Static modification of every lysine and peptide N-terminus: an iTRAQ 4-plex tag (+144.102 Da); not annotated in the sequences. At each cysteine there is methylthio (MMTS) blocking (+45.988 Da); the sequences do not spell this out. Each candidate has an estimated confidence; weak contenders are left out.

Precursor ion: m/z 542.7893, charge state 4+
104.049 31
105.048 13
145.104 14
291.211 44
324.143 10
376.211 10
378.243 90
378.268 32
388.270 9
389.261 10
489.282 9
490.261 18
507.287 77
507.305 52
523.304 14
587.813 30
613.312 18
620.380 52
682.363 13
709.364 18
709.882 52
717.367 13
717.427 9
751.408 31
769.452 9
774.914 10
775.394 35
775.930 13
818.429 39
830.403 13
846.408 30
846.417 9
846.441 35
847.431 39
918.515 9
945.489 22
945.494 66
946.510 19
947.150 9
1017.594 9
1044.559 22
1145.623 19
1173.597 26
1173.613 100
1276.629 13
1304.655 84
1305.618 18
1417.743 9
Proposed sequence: RPTMSEVVEMLMIESK
Reliability: very high
Lower-ranked matches: n/a
Modifications: only the fixed ones; Formula: C87[13C]6H162N22[15N]2O28S3; Precursor error: -0.6 ppm; Intensity explained: 52%; Order taken from the database: R1-E6
Ions assigned: 291.211 [y1+], 376.211 [y5++], 378.243 [y2+], 489.282 [y3-H2O+], 490.261 [y3-NH3+], 507.287 [y3+], 620.380 [y4+], 709.364 [b11++], 717.367 [y11-H2O++], 751.408 [y5+], 818.429 [a6+], 846.417 [b6+], 945.494 [b7+], 1044.559 [b8+], 1173.613 [b9+], 1304.655 [b10+], 1417.743 [b11+]

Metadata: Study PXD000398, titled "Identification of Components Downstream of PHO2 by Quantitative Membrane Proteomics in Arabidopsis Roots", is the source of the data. Species of origin: Arabidopsis thaliana. Sample details: material: root; fraction: SCX fraction 48. The digesting enzyme was trypsin. Spectrometer: TripleTOF 5600.